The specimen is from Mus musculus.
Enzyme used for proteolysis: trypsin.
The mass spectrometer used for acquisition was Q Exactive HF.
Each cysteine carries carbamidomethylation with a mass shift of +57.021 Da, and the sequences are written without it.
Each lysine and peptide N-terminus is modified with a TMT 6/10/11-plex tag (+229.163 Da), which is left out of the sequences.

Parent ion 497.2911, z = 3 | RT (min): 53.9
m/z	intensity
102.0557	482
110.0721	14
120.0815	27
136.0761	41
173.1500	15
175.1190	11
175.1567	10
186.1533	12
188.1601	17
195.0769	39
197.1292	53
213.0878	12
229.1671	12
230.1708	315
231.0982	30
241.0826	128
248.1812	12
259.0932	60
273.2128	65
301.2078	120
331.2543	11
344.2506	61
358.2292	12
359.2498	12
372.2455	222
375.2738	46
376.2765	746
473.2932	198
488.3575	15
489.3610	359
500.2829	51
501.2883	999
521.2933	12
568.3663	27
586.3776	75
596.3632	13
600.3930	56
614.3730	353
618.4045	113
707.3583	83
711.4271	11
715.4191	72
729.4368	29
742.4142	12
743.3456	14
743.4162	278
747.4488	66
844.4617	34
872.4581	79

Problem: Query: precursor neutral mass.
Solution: It is 1488.851 Da, since (m/z − 1.00728) × 3 gives that value.

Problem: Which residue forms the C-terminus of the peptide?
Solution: The residue is lysine (K).

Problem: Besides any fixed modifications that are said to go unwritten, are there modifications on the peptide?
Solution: None to report.

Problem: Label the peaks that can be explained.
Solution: y1 +K (376.28), y2 +L (489.36), y3 +E (618.40), y4 +E (747.45), b1 +A (301.21), b2 +A (372.25), b3 +E (501.29), b4 +L (614.37), b5 +E (743.42), b6 +E (872.46), y1-NH3 (359.25), y3-H2O (600.39), y4-H2O (729.44), b4-H2O (596.36), a1 (273.21), a2 (344.25), a3 (473.29), a4 (586.38), a5 (715.42), a6 (844.46), EE-CO internal (231.10), EE-H2O internal (241.08), EE internal (259.09), Imm-E (102.06), tag ion (230.17)

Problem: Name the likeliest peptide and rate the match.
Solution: AAELEEELK
Reliability: 99%
Runners-up: none

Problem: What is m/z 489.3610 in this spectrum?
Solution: You are looking at y2 at m/z 489.3610, which corresponds to the last 2 residues (LK), charge 1+.

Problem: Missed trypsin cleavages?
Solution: There are none.

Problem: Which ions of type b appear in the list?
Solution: b1, b2, b3, b4, b5 and b6.